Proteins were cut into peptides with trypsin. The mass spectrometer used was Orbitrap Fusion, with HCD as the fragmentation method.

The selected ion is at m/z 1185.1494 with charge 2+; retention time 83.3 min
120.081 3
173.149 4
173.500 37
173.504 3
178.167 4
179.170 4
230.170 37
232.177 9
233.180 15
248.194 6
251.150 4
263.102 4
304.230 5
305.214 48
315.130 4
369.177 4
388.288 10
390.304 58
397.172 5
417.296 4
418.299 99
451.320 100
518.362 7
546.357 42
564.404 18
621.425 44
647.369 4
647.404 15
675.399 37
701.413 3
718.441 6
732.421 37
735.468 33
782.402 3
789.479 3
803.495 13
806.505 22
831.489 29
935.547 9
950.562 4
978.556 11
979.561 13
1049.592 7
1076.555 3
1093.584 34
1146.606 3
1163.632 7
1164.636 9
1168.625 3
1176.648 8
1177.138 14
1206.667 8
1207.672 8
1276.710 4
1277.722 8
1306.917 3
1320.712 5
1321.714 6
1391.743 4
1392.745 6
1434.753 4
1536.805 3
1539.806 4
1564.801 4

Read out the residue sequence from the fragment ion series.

Charge 2+ and m/z 1185.1494 put the neutral mass of the precursor at 2368.284 Da.

y series from the C-terminal end, starting value H2O + H+ (19.018):
y1 451.320: +432.302 = K(+304.21)
y2 564.404: +113.084 = L/I
y3 621.425: +57.021 = G
y4 735.468: +114.043 = N
y5 806.505: +71.037 = A
y6 935.547: +129.042 = E
y7 1049.592: +114.045 = N
y8 1163.632: +114.040 = N
y9 1276.710: +113.078 = L/I
y10 1391.743: +115.033 = D
Gap from the last y ion to MH+: 977.55 = an unresolved gap

From a start of one proton (1.007), the b ions read from the N-terminal end:
b1 418.299: +417.292 = L/I with the terminal +304.21
b2 546.357: +128.058 = Q
b3 675.399: +129.042 = E
b4 732.421: +57.022 = G
b5 831.489: +99.068 = V
b6 978.556: +147.067 = F
b7 1093.584: +115.028 = D
b8 1206.667: +113.083 = L/I
b9 1320.712: +114.045 = N
b10 1434.753: +114.041 = N

For the matched peptide, [+304.2071]-IQEGVFDINNEANGIK[+304.2071], the calculated mass is 2368.288 Da. Note that the steps do not separate L from I.

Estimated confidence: confident, 99%
Annotation: 451.320 = y(1)+; 564.404 = y(2)+; 621.425 = y(3)+; 735.468 = y(4)+; 806.505 = y(5)+; 935.547 = y(6)+; 1049.592 = y(7)+; 1163.632 = y(8)+; 1276.710 = y(9)+; 1391.743 = y(10)+; 418.299 = b(1)+; 546.357 = b(2)+; 675.399 = b(3)+; 732.421 = b(4)+; 831.489 = b(5)+; 978.556 = b(6)+; 1093.584 = b(7)+; 1206.667 = b(8)+; 1320.712 = b(9)+; 1434.753 = b(10)+; 718.441 = y(4)-NH3+; 789.479 = y(5)-NH3+; 1146.606 = y(8)-NH3+; 1076.555 = b(7)-NH3+; 390.304 = a(1)+; 518.362 = a(2)+; 647.404 = a(3)+; 803.495 = a(5)+; 950.562 = a(6)+; 1176.648 = p-NH3++; 263.102 = internal FD; 315.130 = internal QEG; 120.081 = imm. F; 305.214 = tag ion; 979.561 = b(6)+ iso1; 1164.636 = y(8)+ iso1; 1207.672 = b(8)+ iso1; 1321.714 = b(9)+ iso1; 1392.745 = y(10)+ iso1